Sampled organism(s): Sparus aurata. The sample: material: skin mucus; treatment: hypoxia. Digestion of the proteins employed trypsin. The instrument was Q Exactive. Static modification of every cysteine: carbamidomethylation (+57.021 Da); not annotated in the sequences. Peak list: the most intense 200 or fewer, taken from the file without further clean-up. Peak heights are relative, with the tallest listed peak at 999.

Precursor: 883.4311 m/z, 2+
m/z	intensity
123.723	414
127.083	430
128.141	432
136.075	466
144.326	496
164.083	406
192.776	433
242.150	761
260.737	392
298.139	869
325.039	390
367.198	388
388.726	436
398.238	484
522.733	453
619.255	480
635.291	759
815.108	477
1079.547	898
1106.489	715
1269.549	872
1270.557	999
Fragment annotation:
136.075 imm Y
242.150 internal LGA
398.238 b4
635.291 y6
1106.489 y11
1269.549 y12
1270.557 y12 iso1
Peptide: GVLQVYDLGADGQGMSR
Confidence: 90%
Modifications: none
Molecular formula: C74H120N22O26S
Monoisotopic mass: 1764.8465 Da
Intensity explained: 41%
Bonds covered: 4 of 16
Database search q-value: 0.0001
Protein match: Nuclear pore complex protein Nup155 (NUP155, A0A671YH61)
Position in protein: 290-306
Neutral mass: 1764.848 Da
Stretches of unproven order: G1-Q4, D7-D11, G12-R17